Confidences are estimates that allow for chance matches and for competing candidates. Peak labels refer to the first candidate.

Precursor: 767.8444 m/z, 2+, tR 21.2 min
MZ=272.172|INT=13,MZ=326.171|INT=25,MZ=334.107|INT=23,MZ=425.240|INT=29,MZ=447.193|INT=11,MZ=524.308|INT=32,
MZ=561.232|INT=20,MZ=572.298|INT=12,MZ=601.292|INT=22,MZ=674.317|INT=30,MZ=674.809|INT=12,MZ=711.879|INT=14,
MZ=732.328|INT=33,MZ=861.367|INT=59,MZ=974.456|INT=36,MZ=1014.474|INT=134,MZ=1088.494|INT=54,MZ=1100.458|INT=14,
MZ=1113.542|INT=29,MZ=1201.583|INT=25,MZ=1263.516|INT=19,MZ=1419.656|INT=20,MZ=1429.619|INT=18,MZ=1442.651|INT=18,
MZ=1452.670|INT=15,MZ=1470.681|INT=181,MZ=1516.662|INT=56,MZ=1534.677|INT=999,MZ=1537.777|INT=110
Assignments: 272.17 is y2 | 572.30 is y4 | 732.33 is y5 | 861.37 is y6 | 974.46 is y7 | 1088.49 is y8 | 1201.58 is y9 | 601.29 is y9^2 | 674.81 is y10^2 | 1419.66 is y11 | 334.11 is b3 | 447.19 is b4 | 561.23 is b5 | 674.32 is b6 | 1100.46 is b9 | 1263.52 is b10 | 1534.68 is precursor
Suggested sequence: DAM(ox)INIEC(cam)HYPR
Probability: 0.99
Calculated monoisotopic mass: 1533.6704 Da
Mass error: +2.5 ppm
Residues whose order the peaks leave open: P11-R12

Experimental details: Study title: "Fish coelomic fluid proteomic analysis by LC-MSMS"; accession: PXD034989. Conditions of this sample: organism: Oncorhynchus mykiss. Digestion was done with trypsin. What were the spectra measured on? timsTOF Pro.